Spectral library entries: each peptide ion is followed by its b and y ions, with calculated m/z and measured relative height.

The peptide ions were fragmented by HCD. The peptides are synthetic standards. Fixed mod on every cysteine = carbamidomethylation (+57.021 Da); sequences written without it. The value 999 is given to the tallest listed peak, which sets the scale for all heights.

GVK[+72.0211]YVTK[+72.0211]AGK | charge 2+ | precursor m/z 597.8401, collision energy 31
<pre>
- (147.113, 302) y1
- (157.097, 666) b2
- (204.134, 173) y2
- (275.171, 256) y3
- (310.176, 29) b5(2+)
- (357.213, 652) b3
- (419.737, 15) y7(2+)
- (475.287, 240) y4
- (519.795, 276) y8(2+)
- (524.787, 16) b9(2+)
- (569.329, 20) y9(2+)
- (576.335, 579) y5
- (675.404, 667) y6
- (838.467, 999) y7
- (920.509, 11) b7
- (991.546, 36) b8
- (1038.583, 259) y8
</pre>

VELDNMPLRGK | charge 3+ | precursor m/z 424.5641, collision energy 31
<pre>
- (147.113, 799) y1
- (229.118, 491) b2
- (237.163, 16) y4(2+)
- (285.690, 109) y5(2+)
- (408.231, 140) y7(2+)
- (457.229, 178) b4
- (465.745, 143) y8(2+)
- (473.319, 60) y4
- (522.287, 289) y9(2+)
- (570.372, 999) y5
- (586.808, 365) y10(2+)
- (702.313, 41) b6
- (815.456, 280) y7
- (912.450, 27) b8
- (930.483, 203) y8
</pre>

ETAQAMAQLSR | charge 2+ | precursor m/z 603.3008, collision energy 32
<pre>
- (175.119, 999) y1
- (231.098, 213) b2
- (262.151, 391) y2
- (302.135, 135) b3
- (353.189, 81) y6(2+)
- (375.235, 307) y3
- (452.737, 83) y8(2+)
- (501.230, 49) b5
- (503.294, 165) y4
- (574.331, 455) y5
- (632.271, 23) b6
- (705.371, 626) y6
- (776.408, 642) y7
- (904.467, 232) y8
- (944.451, 134) b9
- (975.504, 207) y9
- (1076.552, 28) y10
</pre>